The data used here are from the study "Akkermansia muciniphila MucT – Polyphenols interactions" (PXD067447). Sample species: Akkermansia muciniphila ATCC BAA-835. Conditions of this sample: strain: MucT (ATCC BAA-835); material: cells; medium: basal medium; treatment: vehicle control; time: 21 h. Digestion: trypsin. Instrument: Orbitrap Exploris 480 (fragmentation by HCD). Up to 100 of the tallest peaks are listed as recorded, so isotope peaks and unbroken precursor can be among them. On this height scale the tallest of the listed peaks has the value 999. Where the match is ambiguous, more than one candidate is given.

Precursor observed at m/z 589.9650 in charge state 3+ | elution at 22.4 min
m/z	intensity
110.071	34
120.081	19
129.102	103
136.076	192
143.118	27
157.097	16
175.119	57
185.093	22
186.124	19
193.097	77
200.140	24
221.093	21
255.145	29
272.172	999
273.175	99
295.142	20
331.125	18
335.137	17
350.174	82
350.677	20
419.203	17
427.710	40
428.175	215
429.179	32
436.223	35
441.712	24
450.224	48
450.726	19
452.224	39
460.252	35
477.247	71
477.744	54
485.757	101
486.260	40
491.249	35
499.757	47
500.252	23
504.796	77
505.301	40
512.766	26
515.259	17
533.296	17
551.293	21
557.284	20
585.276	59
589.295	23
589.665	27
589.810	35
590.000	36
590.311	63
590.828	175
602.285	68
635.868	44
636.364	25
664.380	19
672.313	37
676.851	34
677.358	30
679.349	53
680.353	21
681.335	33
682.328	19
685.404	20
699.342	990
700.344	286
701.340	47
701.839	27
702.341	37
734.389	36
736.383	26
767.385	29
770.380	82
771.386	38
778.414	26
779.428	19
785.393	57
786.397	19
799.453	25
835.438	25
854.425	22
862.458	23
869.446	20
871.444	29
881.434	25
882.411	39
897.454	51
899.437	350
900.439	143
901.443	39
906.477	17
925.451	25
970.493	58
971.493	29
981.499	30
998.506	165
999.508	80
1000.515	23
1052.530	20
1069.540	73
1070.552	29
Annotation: [(175.119, "y1+"), (272.172, "y2+"), (515.259, "y4+"), (602.285, "y5+"), (699.342, "y6+"), (350.174, "y6++"), (770.380, "y7+"), (869.446, "y8+"), (221.093, "b2+"), (335.137, "b3+"), (585.276, "b5+"), (672.313, "b6+"), (785.393, "b7+"), (899.437, "b8+"), (450.224, "b8++"), (998.506, "b9+"), (499.757, "b9++"), (1069.540, "b10+"), (255.145, "y2-NH3+"), (681.335, "y6-H2O+"), (767.385, "b7-H2O+"), (881.434, "b8-H2O+"), (882.411, "b8-NH3+"), (441.712, "b8-NH3++"), (491.249, "b9-NH3++"), (1052.530, "b10-NH3+"), (193.097, "a2+"), (557.284, "a5+"), (871.444, "a8+"), (157.097, "int(PS-CO)"), (185.093, "int(PS)"), (331.125, "int(SQD)"), (428.175, "int(PSQD)"), (452.224, "int(NIHS)"), (110.071, "imm H"), (136.076, "imm Y"), (273.175, "y2+ iso1"), (350.677, "y6++ iso1"), (429.179, "int(PSQD) iso1"), (450.726, "b8++ iso1"), (700.344, "y6+ iso1"), (771.386, "y7+ iso1"), (786.397, "b7+ iso1"), (900.439, "b8+ iso1"), (901.443, "b8+ iso2"), (999.508, "b9+ iso1"), (1000.515, "b9+ iso2"), (1070.552, "b10+ iso1")]
First choice: GYNIHSLNVAPSQDPR
Match probability: 99%
Mods: none | Mass error: +1.8 ppm | Explained intensity: 72% | Backbone bonds with an ion: 12 of 15 | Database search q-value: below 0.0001 | Taxon: Akkermansia muciniphila | Observed mass: 1766.873 Da